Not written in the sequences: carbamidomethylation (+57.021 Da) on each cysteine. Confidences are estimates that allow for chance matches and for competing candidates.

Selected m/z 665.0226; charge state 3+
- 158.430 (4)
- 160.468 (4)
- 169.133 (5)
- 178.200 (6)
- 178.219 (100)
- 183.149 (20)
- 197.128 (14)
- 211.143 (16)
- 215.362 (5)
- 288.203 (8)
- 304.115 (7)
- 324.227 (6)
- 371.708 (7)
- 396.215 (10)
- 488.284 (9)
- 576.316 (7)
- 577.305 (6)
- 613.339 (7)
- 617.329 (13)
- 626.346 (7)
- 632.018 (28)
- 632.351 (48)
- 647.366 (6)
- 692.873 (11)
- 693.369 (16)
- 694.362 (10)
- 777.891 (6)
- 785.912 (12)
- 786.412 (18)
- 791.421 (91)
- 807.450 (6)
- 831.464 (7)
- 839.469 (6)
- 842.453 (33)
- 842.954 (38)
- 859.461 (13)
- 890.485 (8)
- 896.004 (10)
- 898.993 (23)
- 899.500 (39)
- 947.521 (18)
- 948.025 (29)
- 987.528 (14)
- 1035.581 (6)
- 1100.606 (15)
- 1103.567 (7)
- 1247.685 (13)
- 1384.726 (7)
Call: SDTPLIYK[GG]AVPSWFVR, 0.90
Chemical formula: C94H141N23O25 | Calculated monoisotopic mass: 1992.0469 Da | Mass error: -0.5 ppm | Bond coverage: 5 of 15 | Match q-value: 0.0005 | Source protein: Isoleucine--tRNA ligase, cytoplasmic (IARS1, P41252) | Measured neutral mass: 1992.046 Da | Residues the ladder does not order: S1-D2, P4-A9, S12-R16
Fragment assignments: y6 791.42 | y14^2+ 896.00 | y6^2+ 396.22 | y5 694.36 | y7 890.49 | b3 304.12 | b9 1103.57 | b13-H2O^2+ 777.89

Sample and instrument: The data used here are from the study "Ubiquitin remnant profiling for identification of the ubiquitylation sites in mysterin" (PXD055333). Material from Homo sapiens was analysed. Sample details: strain: HEK293T; material: cells; genotype: mysterin wild type overexpression; extract: K-ε-GG ubiquitin remnant peptide enrichment. Peptides were generated by digestion with trypsin. Acquisition details: instrument Orbitrap Fusion Lumos, fragmentation HCD.